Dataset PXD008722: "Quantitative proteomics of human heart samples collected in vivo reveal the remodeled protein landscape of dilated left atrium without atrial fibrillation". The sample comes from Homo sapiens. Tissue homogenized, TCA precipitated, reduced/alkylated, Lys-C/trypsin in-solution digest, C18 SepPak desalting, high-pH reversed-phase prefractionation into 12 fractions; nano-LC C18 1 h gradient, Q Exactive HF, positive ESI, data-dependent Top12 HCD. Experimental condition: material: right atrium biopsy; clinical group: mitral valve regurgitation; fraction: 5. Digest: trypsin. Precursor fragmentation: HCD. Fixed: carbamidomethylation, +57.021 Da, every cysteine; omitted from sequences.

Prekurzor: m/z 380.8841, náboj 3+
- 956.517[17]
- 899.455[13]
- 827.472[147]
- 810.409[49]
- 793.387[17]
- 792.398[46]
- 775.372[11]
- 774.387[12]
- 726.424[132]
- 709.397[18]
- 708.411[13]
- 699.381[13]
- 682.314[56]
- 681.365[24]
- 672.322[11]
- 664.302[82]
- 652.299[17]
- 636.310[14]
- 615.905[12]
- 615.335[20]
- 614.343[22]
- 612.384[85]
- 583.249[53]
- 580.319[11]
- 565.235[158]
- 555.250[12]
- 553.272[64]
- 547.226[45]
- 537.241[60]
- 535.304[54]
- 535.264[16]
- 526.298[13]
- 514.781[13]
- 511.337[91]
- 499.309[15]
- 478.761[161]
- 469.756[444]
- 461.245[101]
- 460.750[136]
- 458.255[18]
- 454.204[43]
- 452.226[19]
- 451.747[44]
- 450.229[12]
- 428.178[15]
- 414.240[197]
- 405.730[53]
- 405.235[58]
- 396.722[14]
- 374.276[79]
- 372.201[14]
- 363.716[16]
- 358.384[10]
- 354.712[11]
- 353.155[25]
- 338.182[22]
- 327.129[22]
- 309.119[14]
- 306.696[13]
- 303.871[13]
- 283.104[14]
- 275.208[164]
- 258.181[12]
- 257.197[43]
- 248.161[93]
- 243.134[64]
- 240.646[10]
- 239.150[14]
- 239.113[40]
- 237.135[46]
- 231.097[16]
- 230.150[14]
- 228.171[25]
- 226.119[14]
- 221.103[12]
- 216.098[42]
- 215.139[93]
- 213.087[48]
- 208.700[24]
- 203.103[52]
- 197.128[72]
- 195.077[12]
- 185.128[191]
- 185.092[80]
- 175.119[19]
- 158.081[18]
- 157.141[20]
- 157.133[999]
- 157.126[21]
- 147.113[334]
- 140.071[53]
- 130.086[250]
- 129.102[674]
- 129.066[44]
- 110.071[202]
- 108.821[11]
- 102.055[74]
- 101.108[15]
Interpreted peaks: 147.113 [y1], 275.208 [y2], 374.276 [y3], 511.337 [y4], 612.384 [y5], 306.696 [y5^2], 726.424 [y6], 363.716 [y6^2], 827.472 [y7], 414.240 [y7^2], 956.517 [y8], 478.761 [y8^2], 535.304 [y9^2], 185.128 [b2], 129.102 [y1-H2O], 130.086 [y1-NH3], 257.197 [y2-H2O], 258.181 [y2-NH3], 708.411 [y6-H2O], 709.397 [y6-NH3], 354.712 [y6-H2O^2], 405.235 [y7-H2O^2], 405.730 [y7-NH3^2], 469.756 [y8-H2O^2], 526.298 [y9-H2O^2], 157.133 [a2], 203.103 [int(ET-CO)], 213.087 [int(ET-H2O)], 215.139 [int(LE-CO)], 216.098 [int(TN)], 221.103 [int(TH-H2O)], 228.171 [int(VK)], 231.097 [int(ET)], 237.135 [int(HV)], 239.113 [int(TH)], 243.134 [int(LE)], 338.182 [int(THV)], 353.155 [int(NTH)], 452.226 [int(NTHV)], 454.204 [int(TNTH)], 101.108 [immonium K], 102.055 [immonium E], 110.071 [immonium H]
First choice: ALETNTHVKK
Posterior probability: 99%
PTMs: none
Molecular formula: C49H85N15O16
Calculated mass: 1139.6299 Da
Precursor mass error: +0.5 ppm
Intensity explained: 74%
Backbone bonds with an ion: 9 of 9
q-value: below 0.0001
Protein's organism: Homo sapiens
Neutral mass: 1139.630 Da
Order taken from the database: none